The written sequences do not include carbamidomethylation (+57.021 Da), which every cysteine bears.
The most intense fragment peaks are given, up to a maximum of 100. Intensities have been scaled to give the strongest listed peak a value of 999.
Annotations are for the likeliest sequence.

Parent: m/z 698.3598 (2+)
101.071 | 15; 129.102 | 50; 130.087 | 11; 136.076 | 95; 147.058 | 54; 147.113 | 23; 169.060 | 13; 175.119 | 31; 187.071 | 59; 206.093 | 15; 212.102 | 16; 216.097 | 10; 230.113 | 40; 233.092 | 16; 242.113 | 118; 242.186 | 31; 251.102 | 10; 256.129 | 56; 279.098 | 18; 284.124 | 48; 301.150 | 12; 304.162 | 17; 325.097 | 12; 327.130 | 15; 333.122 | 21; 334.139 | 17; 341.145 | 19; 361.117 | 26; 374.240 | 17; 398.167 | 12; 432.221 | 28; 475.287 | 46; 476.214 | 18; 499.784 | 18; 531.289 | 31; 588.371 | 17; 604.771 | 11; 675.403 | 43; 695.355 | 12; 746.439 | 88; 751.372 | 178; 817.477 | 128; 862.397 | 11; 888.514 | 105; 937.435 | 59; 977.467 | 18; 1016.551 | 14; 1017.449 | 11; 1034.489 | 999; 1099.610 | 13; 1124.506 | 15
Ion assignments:
* 817.477 = y8
* 888.514 = y9
* 136.076 = imm Y
* 746.439 = y7
* 129.102 = y1-H2O
* 475.287 = y4
* 675.403 = y6
* 230.113 = AAS internal
* 242.186 = y2-H2O
* 147.113 = y1
* 499.784 = y10-H2O++
* 279.098 = b2
* 588.371 = y5
* 374.240 = y3
* 212.102 = AAS-H2O internal
* 101.071 = imm Q
* 1099.610 = y11-H2O
* 301.150 = TQA internal
* 130.087 = y1-NH3
* 251.102 = a2
Candidate sequences:
1. [Formyl]-YSTQAAASITNIK - 0.55
2. YS[Formyl]TQAAASITNIK - 0.15
3. YST[Formyl]QAAASITNIK - 0.10
Neutral mass: 1394.705 Da

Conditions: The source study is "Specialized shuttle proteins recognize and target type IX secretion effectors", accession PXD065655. This sample is of Flavobacterium johnsoniae origin. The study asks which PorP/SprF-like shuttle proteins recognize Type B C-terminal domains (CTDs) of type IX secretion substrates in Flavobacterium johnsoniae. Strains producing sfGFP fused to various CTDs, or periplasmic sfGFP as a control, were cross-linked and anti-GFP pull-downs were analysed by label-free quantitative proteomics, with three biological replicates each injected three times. The sample: strain: CJ1827 (streptomycin-resistant derivative of ATCC 17061); material: cell lysate; medium: Casitone Yeast Extract (CYE); extract: anti-GFP co-immunoprecipitation after DSSO cross-linking. The digestion used trypsin. The mass spectrometer was Q Exactive Plus. Where isotope peaks gave a fragment's charge, it was converted to its singly charged m/z.